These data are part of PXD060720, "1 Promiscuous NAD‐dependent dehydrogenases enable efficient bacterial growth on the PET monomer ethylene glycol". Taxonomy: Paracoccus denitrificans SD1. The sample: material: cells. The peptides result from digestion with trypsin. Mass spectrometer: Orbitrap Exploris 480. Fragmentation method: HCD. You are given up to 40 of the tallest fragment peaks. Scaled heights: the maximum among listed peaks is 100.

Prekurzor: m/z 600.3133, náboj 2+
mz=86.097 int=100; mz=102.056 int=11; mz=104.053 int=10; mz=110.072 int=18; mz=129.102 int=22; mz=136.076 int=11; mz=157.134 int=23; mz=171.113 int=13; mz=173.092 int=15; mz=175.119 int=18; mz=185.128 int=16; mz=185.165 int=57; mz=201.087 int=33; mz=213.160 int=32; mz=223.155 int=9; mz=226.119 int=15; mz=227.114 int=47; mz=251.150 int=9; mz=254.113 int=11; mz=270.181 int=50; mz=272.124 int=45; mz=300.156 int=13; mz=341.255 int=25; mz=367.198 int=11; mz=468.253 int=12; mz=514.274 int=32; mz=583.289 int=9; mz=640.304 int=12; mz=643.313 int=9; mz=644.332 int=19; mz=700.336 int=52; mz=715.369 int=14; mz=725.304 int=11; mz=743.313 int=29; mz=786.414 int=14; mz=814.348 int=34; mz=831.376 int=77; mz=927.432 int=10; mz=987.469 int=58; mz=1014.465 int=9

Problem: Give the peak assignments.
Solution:
y1 +R 175.119
y5 514.274
y6 +E 643.313
y7 +G 700.336
y8 +M 831.376
y10 +GV 987.469
b2 +VL 213.160
b3 +G 270.181
y8-NH3 814.348
a2 185.165
imm. L/I 86.097
imm. E 102.056
imm. M 104.053

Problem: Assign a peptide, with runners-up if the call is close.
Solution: {"VLGVMGEGPNAR": "very high"}
Likely also present: VAEIAAPIDGSR (2+, m/z 599.82): b2 171.113, b3 300.156, y6 644.332, y7 715.369, y8 786.414